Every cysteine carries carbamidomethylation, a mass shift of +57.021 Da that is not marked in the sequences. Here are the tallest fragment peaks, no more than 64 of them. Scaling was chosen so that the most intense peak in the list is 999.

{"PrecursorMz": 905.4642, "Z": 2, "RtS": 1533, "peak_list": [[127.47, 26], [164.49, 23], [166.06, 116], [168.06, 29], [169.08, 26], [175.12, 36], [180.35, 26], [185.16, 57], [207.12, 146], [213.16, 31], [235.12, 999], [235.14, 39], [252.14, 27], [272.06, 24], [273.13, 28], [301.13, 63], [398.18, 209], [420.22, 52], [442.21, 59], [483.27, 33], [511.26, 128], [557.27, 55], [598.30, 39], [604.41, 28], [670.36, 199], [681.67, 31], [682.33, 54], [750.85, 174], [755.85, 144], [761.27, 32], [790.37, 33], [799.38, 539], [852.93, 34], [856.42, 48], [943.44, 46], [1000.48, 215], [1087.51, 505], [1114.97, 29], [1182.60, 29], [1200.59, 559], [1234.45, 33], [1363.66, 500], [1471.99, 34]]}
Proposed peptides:
- LVPHYISGSADLHGSTR (prob. 99%)
Modifications: none; Chemical formula: C79H124N24O25; Calculated mass: 1808.9169 Da; Error: -1.7 ppm; Cleavages seen: 12 of 16; From protein: Transketolase (PTTT1_LOCUS46362, A0A8J9SVE5); Protein's organism: Phaeodactylum tricornutum; Neutral mass: 1808.914 Da; Stretches of unproven order: L1-V2, A10-D11, G14-T16
Peak identities: 175.12 (y1 +R), 420.22 (y4 +GST), 557.27 (y5 +H), 670.36 (y6 +L), 856.42 (y8 +AD), 943.44 (y9 +S), 1000.48 (y10 +G), 1087.51 (y11 +S), 1200.59 (y12 +I), 1363.66 (y13 +Y), 682.33 (y13^2+), 750.85 (y14^2+ +H), 799.38 (y15^2+ +P), 213.16 (b2 +LV), 790.37 (y15-H2O^2+), 185.16 (a2), 207.12 (internal PH-CO), 235.12 (internal PH), 273.13 (internal HY-CO), 301.13 (internal HY), 398.18 (internal PHY), 511.26 (internal PHYI)

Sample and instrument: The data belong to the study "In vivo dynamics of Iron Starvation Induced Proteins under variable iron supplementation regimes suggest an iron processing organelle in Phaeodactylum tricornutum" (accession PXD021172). The material is from Phaeodactylum tricornutum. The sample: material: cells. Peptides were produced with trypsin as the protease. Source instrument: Q Exactive Plus.